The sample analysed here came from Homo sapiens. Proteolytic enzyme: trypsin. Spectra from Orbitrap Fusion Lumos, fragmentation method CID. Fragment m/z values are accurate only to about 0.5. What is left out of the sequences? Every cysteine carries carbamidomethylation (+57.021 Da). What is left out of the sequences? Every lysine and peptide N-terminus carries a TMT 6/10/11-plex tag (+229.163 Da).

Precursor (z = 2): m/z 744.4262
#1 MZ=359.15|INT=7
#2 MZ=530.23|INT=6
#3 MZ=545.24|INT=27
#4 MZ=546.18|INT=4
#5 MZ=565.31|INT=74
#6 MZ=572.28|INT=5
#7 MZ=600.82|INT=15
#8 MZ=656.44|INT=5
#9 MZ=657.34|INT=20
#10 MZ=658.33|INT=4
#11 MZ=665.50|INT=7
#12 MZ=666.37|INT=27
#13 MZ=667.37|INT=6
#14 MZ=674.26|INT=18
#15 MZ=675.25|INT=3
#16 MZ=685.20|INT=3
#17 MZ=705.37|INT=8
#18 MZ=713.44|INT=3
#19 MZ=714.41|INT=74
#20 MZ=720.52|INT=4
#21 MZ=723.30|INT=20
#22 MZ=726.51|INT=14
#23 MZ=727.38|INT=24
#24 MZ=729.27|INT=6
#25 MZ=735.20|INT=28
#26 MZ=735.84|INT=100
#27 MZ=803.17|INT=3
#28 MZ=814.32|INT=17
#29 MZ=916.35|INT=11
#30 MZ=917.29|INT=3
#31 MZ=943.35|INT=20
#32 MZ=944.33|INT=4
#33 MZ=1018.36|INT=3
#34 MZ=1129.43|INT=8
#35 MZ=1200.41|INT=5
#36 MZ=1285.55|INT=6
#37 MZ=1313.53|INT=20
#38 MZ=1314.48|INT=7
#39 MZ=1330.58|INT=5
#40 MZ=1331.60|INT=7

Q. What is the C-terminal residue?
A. The residue is arginine (R).

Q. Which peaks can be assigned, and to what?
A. [(545.24, "y5"), (546.18, "y5 isotope"), (565.31, "y10++ or b8++"), (572.28, "b3"), (600.82, "b9++"), (657.34, "a4 or b10++"), (674.26, "y6"), (675.25, "y6 isotope"), (685.20, "b4"), (735.20, "precursor-H2O++"), (803.17, "y7"), (814.32, "b5"), (916.35, "y8"), (917.29, "y8 isotope"), (943.35, "b6"), (944.33, "b6 isotope"), (1129.43, "b8 or y10"), (1200.41, "b9"), (1285.55, "a10"), (1313.53, "b10"), (1314.48, "b10 isotope")]

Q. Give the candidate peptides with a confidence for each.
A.
1. EGRLEESVALR (very strong)

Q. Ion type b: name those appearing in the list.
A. b3, b4, b5, b6, b9 and b10.